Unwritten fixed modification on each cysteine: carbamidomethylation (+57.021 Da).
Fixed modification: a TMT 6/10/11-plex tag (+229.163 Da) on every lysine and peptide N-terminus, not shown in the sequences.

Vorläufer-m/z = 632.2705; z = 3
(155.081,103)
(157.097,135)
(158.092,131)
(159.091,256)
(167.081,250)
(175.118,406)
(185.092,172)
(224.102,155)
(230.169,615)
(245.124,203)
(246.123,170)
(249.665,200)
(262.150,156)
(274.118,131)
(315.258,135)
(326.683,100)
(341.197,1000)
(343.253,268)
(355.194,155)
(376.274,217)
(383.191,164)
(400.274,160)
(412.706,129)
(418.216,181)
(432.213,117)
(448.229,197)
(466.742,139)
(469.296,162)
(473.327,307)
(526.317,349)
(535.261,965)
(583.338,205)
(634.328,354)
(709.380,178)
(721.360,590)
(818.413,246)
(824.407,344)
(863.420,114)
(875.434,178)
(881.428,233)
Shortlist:
1. LGS(ph)GGS(ph)GDGPSVSWSR | high
Molecular formula: C70[13C]4H118N21[15N]O32P2
Precursor error: +1.8 ppm
Matched intensity: 64%
Cleavages seen: 10 of 15
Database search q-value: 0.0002
Organism: Homo sapiens
Peak labels:
m/z 175.118: y(1)
m/z 262.150: y(2)
m/z 448.229: y(3)
m/z 535.261: y(4)
m/z 634.328: y(5)
m/z 721.360: y(6)
m/z 818.413: y(7)
m/z 875.434: y(8)
m/z 343.253: b(1)
m/z 400.274: b(2)
m/z 158.092: y(1)-NH3
m/z 245.124: y(2)-NH3
m/z 469.296: b(3)-H3PO4
m/z 526.317: b(4)-H3PO4
m/z 583.338: b(5)-H3PO4
m/z 315.258: a(1)
m/z 155.081: GP internal
m/z 157.097: PS-CO internal
m/z 167.081: PS-H2O internal
m/z 185.092: PS internal
m/z 246.123: SW-CO internal
m/z 274.118: SW internal
m/z 159.091: Imm-W
m/z 230.169: intact tag

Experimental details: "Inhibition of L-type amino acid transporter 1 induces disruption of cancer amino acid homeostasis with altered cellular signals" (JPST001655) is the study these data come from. Organism of origin: Homo sapiens. The sample: material: biliary tract cancer cells; strain: KKU-100; time: 15 min; extract: Fe(III)-IMAC phosphopeptide enrichment. Protease: trypsin. Run on Q Exactive.